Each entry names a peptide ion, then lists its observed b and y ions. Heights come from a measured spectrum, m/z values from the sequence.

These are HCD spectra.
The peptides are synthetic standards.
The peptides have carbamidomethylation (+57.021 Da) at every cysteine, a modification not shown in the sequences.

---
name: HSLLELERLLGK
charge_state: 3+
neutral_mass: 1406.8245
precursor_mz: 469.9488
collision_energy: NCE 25
mz_values: [147.113, 204.134, 225.098, 290.658, 293.705, 317.218, 338.182, 358.227, 411.721, 414.769, 430.302, 451.266, 479.290, 489.772, 535.832, 546.314, 580.309, 586.404, 592.374, 602.856, 631.367, 635.890, 693.393, 715.446, 822.436, 828.530, 957.573, 1070.657, 1091.621]
intensity_values: [16, 22, 25, 1, 8, 4, 6, 1, 1, 30, 2, 14, 5, 13, 12, 26, 20, 4, 42, 35, 51, 100, 3, 8, 1, 6, 4, 2, 1]
annotation: ["y1+", "y2+", "b2+", "b5++", "y5++", "y3+", "b3+", "y6++", "b7++", "y7++", "y4+", "b4+", "y8++", "b8++", "y9++", "b9++", "b5+", "y5+", "y10++", "b10++", "b11++", "y11++", "b6+", "y6+", "b7+", "y7+", "y8+", "y9+", "b9+"]

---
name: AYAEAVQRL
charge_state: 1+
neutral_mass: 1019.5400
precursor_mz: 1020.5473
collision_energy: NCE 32
mz_values: [132.102, 235.108, 288.203, 306.145, 416.262, 435.187, 506.225, 515.330, 586.367, 605.293, 715.410, 733.352, 786.447, 889.453, 949.510]
intensity_values: [3, 20, 14, 25, 10, 43, 64, 8, 100, 42, 6, 7, 6, 39, 3]
annotation: ["y1+", "b2+", "y2+", "b3+", "y3+", "b4+", "b5+", "y4+", "y5+", "b6+", "y6+", "b7+", "y7+", "b8+", "y8+"]

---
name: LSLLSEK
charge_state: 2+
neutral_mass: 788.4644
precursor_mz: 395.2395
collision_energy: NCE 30
mz_values: [147.113, 201.123, 276.155, 295.181, 314.207, 363.187, 476.271, 589.356, 676.388]
intensity_values: [12, 27, 9, 2, 8, 42, 34, 50, 100]
annotation: ["y1+", "b2+", "y2+", "y5++", "b3+", "y3+", "y4+", "y5+", "y6+"]

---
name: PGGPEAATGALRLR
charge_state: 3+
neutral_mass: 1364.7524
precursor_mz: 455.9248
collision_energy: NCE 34
mz_values: [155.081, 175.119, 212.103, 288.203, 309.156, 343.227, 393.751, 429.269, 438.198, 464.788, 509.235, 529.309, 577.836, 606.346, 634.857, 685.447, 786.494, 857.532, 928.569]
intensity_values: [16, 13, 13, 3, 2, 1, 3, 6, 2, 19, 2, 10, 17, 37, 100, 3, 3, 3, 2]
annotation: ["b2+", "y1+", "b3+", "y2+", "b4+", "y6++", "y7++", "y8++", "b5+", "y9++", "b6+", "y10++", "y11++", "y12++", "y13++", "y6+", "y7+", "y8+", "y9+"]

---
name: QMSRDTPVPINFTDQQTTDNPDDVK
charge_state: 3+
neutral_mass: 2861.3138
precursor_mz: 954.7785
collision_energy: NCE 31
mz_values: [147.113, 246.181, 361.208, 408.687, 458.221, 476.235, 503.239, 506.748, 573.288, 618.266, 687.331, 693.845, 719.314, 802.358, 903.405, 915.435, 1004.453, 1125.572, 1132.512, 1239.615, 1260.570, 1375.597, 1476.645]
intensity_values: [15, 18, 7, 5, 7, 4, 4, 10, 54, 6, 25, 7, 12, 12, 18, 100, 29, 9, 13, 7, 7, 11, 11]
annotation: ["y1+", "y2+", "y3+", "b7++", "b8++", "y4+", "b4+", "b9++", "y5+", "b5+", "y6+", "b12++", "b6+", "y7+", "y8+", "b8+", "y9+", "b10+", "y10+", "b11+", "y11+", "y12+", "y13+"]

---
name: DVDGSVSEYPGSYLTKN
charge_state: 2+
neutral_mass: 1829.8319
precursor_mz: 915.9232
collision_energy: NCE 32
mz_values: [133.061, 215.103, 261.156, 330.130, 362.203, 387.151, 474.183, 475.287, 521.764, 573.251, 638.351, 660.284, 725.383, 782.404, 789.326, 879.457, 952.389, 1042.520, 1171.563, 1258.595, 1357.663]
intensity_values: [2, 33, 24, 17, 24, 20, 22, 18, 1, 5, 12, 4, 5, 10, 3, 100, 3, 33, 7, 35, 7]
annotation: ["y1+", "b2+", "y2+", "b3+", "y3+", "b4+", "b5+", "y4+", "y9++", "b6+", "y5+", "b7+", "y6+", "y7+", "b8+", "y8+", "b9+", "y9+", "y10+", "y11+", "y12+"]

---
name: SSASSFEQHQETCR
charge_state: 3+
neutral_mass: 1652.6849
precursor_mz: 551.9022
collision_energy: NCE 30
mz_values: [175.071, 175.119, 246.108, 333.140, 415.682, 436.197, 479.712, 544.233, 617.767, 661.283, 693.298, 696.284, 704.799, 740.318, 783.834, 830.357]
intensity_values: [17, 7, 5, 5, 3, 5, 4, 11, 38, 54, 9, 8, 100, 71, 9, 8]
annotation: ["b2+", "y1+", "b3+", "b4+", "y6++", "y3+", "y7++", "y8++", "y9++", "y10++", "y5+", "b7+", "y11++", "y12++", "y13++", "y6+"]